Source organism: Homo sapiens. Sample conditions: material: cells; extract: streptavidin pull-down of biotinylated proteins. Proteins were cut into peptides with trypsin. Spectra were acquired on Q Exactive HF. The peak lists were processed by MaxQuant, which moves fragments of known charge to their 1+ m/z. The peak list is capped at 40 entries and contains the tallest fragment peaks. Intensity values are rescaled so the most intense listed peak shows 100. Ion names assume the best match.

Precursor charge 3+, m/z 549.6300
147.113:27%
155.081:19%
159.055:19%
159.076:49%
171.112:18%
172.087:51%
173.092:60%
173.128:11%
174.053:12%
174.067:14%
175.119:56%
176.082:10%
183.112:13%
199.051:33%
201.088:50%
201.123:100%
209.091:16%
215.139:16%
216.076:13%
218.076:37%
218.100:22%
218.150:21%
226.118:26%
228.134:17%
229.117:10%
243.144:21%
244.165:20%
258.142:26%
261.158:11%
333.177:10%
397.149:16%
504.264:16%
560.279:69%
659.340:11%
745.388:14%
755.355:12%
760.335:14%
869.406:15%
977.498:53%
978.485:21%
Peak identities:
* 147.113 = y1
* 218.150 = y2
* 333.177 = y3
* 977.498 = y9
* 159.076 = b2
* 258.142 = b3
* 201.123 = y2-NH3
* 228.134 = internal-GVA
Best match: TGVAVNKPAEFTVDAK
Confidence in the match: 0.90
Other candidates: -
Modified residues: none
Chemical formula: C73H119N19O24
Mass error: +0.4 ppm
Explained intensity: 29%
Bonds covered: 6 of 15
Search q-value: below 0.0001
Protein: Filamin-A (FLNA, P21333)
Protein positions: 685-700
Precursor neutral mass: 1645.868 Da